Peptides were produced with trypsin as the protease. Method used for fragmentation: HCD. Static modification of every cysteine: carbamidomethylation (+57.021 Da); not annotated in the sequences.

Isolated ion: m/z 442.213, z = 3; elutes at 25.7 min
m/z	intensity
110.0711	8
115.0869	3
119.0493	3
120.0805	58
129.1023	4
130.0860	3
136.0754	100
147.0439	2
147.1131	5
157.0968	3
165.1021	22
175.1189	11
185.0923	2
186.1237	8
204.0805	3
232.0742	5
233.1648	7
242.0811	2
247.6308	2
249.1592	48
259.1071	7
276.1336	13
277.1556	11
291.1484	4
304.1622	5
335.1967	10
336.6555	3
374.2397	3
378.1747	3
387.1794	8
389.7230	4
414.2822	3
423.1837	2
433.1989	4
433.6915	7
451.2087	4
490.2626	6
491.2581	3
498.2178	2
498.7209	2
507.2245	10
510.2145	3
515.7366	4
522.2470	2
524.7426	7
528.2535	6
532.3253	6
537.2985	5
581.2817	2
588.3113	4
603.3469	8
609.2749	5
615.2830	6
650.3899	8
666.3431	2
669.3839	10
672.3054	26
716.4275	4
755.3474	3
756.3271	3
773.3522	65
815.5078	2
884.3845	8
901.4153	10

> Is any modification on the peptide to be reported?
None.

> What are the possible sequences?
YLFQTGSSHER (99%)

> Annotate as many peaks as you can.
110.0711 imm H
120.0805 imm F
136.0754 imm Y
175.1189 y1+
249.1592 a2+
276.1336 internal-FQ
277.1556 b2+
304.1622 y2+
336.6555 y6++
378.1747 y7-H2O++
387.1794 y7++
451.2087 y8++
515.7366 y9-H2O++
524.7426 y9++
528.2535 y4+
581.2817 y10++
615.2830 y5+
672.3054 y6+
755.3474 y7-H2O+
756.3271 y7-NH3+
773.3522 y7+
884.3845 y8-NH3+
901.4153 y8+
Likely interfering peptide: SPGHMVILNQTK (3+), giving y1+ 147.1131, b2+ 185.0923, y4+ 490.2626, b5+ 510.2145, y5+ 603.3469, y6+ 716.4275